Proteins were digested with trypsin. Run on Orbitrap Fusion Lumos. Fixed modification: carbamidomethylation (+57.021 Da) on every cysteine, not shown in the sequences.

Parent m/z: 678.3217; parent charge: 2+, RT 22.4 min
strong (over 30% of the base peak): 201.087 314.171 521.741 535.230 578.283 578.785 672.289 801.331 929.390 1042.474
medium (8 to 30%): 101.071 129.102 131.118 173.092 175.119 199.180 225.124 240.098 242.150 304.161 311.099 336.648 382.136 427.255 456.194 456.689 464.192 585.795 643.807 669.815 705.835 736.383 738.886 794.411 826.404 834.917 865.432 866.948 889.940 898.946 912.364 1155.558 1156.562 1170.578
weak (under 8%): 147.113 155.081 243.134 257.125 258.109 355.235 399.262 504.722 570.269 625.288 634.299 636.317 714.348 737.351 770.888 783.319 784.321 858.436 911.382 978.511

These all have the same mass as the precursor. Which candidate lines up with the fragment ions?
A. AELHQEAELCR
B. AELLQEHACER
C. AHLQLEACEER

AELLQEHACER, candidate B.

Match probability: 99%
Fragment assignments:
Q immonium: 101.071
a2: 173.092
y1: 175.119
b2: 201.087
EL-H2O internal: 225.124
QE-H2O internal: 240.098
LQ internal: 242.150
EL internal: 243.134
QE internal: 258.109
y2: 304.161
b3: 314.171
y5++: 336.648
LLQ internal: 355.235
a4: 399.262
b4: 427.255
y7-H2O++: 456.194
y7-NH3++: 456.689
y3: 464.192
y8++: 521.741
y4: 535.230
y9++: 578.283
y9++ M+1: 578.785
parent-NH3++: 669.815
y5: 672.289
y6-H2O: 783.319
y6: 801.331
y7-H2O: 911.382
y7-NH3: 912.364
y7: 929.390
y8: 1042.474
y9: 1155.558
y9 M+1: 1156.562